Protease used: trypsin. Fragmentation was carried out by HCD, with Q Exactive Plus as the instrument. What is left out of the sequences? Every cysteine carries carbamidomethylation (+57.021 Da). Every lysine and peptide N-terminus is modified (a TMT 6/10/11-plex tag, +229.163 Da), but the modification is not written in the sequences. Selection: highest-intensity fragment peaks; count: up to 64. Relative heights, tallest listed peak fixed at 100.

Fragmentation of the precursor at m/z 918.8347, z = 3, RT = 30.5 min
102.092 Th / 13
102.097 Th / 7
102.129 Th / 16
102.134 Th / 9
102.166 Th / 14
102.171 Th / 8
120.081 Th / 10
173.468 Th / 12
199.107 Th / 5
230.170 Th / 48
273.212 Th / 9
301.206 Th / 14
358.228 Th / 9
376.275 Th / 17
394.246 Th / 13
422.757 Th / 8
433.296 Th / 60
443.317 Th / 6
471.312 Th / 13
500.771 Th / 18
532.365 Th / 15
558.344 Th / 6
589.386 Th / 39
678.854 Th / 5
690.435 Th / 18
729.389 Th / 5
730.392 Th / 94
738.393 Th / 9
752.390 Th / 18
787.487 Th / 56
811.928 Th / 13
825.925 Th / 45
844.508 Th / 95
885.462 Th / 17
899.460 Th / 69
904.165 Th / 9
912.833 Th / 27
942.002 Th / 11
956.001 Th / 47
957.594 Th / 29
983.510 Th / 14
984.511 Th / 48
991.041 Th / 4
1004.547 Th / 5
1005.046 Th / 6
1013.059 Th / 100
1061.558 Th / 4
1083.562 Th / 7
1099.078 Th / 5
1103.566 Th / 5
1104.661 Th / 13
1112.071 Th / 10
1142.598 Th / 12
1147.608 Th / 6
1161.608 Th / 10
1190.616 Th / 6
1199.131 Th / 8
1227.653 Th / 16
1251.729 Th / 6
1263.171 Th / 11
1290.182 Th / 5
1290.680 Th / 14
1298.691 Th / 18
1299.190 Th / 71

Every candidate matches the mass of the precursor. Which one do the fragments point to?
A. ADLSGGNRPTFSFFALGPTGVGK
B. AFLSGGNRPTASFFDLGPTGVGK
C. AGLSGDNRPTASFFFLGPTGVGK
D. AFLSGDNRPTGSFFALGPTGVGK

C (AGLSGDNRPTASFFFLGPTGVGK).

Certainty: confident
Fragment matches:
m/z 120.081: immonium F
m/z 199.107: int(PT)
m/z 230.170: intact tag
m/z 273.212: a1
m/z 301.206: b1
m/z 358.228: b2
m/z 376.275: y1
m/z 394.246: y6²⁺
m/z 422.757: y7²⁺
m/z 433.296: y2
m/z 443.317: a3
m/z 471.312: b3
m/z 500.771: b8²⁺
m/z 532.365: y3
m/z 558.344: b4
m/z 589.386: y4
m/z 678.854: b12²⁺
m/z 690.435: y5
m/z 730.392: b6
m/z 752.390: b13²⁺
m/z 787.487: y6
m/z 825.925: b14²⁺
m/z 844.508: y7
m/z 899.460: b15²⁺
m/z 912.833: prec-H2O³⁺
m/z 956.001: b16²⁺
m/z 957.594: y8
m/z 983.510: b8-NH3
m/z 984.511: b17²⁺
m/z 1004.547: y17-NH3²⁺
m/z 1005.046: y17-NH3²⁺ iso1
m/z 1013.059: y17²⁺
m/z 1061.558: y18-H2O²⁺
m/z 1083.562: b19²⁺
m/z 1099.078: y19²⁺
m/z 1103.566: b20-NH3²⁺
m/z 1104.661: y9
m/z 1112.071: b20²⁺
m/z 1142.598: y20²⁺
m/z 1161.608: b21²⁺
m/z 1190.616: y21-NH3²⁺
m/z 1199.131: y21²⁺
m/z 1227.653: y22²⁺
m/z 1251.729: y10